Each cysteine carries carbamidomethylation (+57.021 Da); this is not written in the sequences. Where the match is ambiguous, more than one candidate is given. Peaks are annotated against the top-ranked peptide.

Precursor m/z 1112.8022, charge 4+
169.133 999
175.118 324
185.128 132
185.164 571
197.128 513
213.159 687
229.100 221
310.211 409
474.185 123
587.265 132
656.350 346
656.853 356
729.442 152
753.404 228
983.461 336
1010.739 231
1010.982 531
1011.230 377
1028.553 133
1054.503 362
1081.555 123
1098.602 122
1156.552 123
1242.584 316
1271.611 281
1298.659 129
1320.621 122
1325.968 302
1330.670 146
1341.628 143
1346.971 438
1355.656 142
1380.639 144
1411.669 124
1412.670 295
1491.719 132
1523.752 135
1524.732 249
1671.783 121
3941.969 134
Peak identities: no ion series assigned
Rank 1: no confident match

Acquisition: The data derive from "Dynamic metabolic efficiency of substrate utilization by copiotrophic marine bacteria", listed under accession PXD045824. The study's record names Alteromonas macleodii and Ruegeria pomeroyi DSS-3. Experimental condition: strain: DSS-3; material: cells; medium: glucose + acetate. Peptides were produced with trypsin as the protease. Instrument for these spectra: Orbitrap Fusion.